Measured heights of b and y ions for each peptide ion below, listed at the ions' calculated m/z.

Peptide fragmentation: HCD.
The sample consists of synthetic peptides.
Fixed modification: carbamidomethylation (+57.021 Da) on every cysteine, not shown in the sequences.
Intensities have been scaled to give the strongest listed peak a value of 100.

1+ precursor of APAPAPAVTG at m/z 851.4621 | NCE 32
169.097/53 <b2>
177.087/3 <y2>
240.134/33 <b3>
276.155/8 <y3>
337.187/76 <b4>
408.224/48 <b5>
444.245/100 <y5>
505.277/6 <b6>
515.282/7 <y6>
576.314/14 <b7>
612.335/58 <y7>
675.382/24 <b8>
683.372/8 <y8>
776.430/6 <b9>
780.425/8 <y9>

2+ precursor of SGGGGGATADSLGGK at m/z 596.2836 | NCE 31
145.061/18 <b2>
147.113/4 <y1>
202.082/20 <b3>
204.134/9 <y2>
259.104/15 <b4>
261.156/33 <y3>
316.125/10 <b5>
373.147/5 <b6>
374.240/10 <y4>
374.695/3 <y8++>
410.214/1 <y9++>
444.184/9 <b7>
461.272/22 <y5>
467.235/3 <y11++>
495.746/3 <y12++>
524.257/9 <y13++>
545.231/3 <b8>
552.768/6 <y14++>
576.299/28 <y6>
616.269/2 <b9>
647.336/46 <y7>
748.384/100 <y8>
818.328/1 <b11>
819.421/34 <y9>
876.442/50 <y10>
931.412/2 <b12>
933.464/40 <y11>
990.485/22 <y12>
1047.506/14 <y13>
1104.528/2 <y14>

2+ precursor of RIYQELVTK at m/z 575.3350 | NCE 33
147.113/34 <y1>
248.160/69 <y2>
270.192/4 <b2>
281.161/5 <b4++>
345.682/12 <b5++>
347.229/12 <y3>
402.224/2 <b6++>
433.256/8 <b3>
451.758/1 <b7++>
460.313/6 <y4>
502.282/8 <b8++>
561.314/20 <b4>
690.357/100 <b5>
803.441/85 <b6>
880.477/2 <y7>
902.509/64 <b7>
993.562/2 <y8>
1003.557/18 <b8>

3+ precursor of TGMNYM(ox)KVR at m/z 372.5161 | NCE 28
159.076/17 <b2>
175.119/22 <y1>
201.645/1 <y3++>
274.187/18 <y2>
275.163/2 <y4++>
290.117/1 <b3>
356.694/14 <y5++>
402.282/21 <y3>
404.160/2 <b4>
413.716/48 <y6++>
471.215/2 <b8++>
479.236/39 <y7++>
507.747/100 <y8++>
549.318/18 <y4>
567.223/2 <b5>
712.381/22 <y5>
826.424/27 <y6>

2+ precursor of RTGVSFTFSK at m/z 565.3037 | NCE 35
147.113/100 <y1>
234.145/75 <y2>
315.168/6 <y5++>
375.201/9 <b7++>
381.213/34 <y3>
414.246/9 <b4>
482.261/14 <y4>
501.278/17 <b5>
629.329/7 <y5>
648.346/35 <b6>
716.361/8 <y6>
749.394/56 <b7>
896.462/36 <b8>
983.495/18 <b9>

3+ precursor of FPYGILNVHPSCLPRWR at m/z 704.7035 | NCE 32
175.119/7 <y1>
245.128/23 <b2>
361.198/1 <y2>
408.192/6 <b3>
465.213/11 <b4>
536.279/28 <y8++>
578.297/6 <b5>
604.809/25 <y9++>
614.352/1 <y4>
654.343/17 <y10++>
691.381/2 <b6>
711.365/43 <y11++>
767.907/71 <y12++>
824.449/19 <y13++>
852.959/91 <y14++>
934.491/100 <y15++>
974.499/3 <y7>
983.017/20 <y16++>
1071.552/10 <y8>

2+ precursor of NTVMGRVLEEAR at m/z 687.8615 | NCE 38
175.119/56 <y1>
216.098/48 <b2>
246.156/100 <y2>
315.166/16 <b3>
375.199/19 <y3>
436.751/1 <y7++>
446.207/2 <b4>
465.262/3 <y8++>
504.241/6 <y4>
530.782/3 <y9++>
580.316/5 <y10++>
617.325/13 <y5>
630.840/3 <y11++>
659.329/7 <b6>
716.394/22 <y6>
929.516/2 <y8>
1000.524/33 <b9>
1060.557/5 <y9>
1129.567/35 <b10>

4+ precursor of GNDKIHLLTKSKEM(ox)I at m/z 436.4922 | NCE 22
132.102/20 <y1>
172.072/15 <b2>
287.099/4 <b3>
312.157/4 <y5++>
333.172/24 <b6++>
360.211/3 <y9+++>
374.221/7 <b10+++>
376.205/4 <y6++>
389.714/10 <b7++>
405.897/7 <y10+++>
426.728/10 <y7++>
443.592/4 <y11+++>
483.270/17 <y8++>
486.290/20 <y12+++>
488.944/7 <b13+++>
496.780/5 <b9++>
524.632/100 <y13+++>
528.278/20 <b5>
537.956/71 <b14+++>
539.812/24 <y9++>
560.827/13 <b10++>
562.647/11 <y14+++>
608.342/11 <y10++>
664.884/5 <y11++>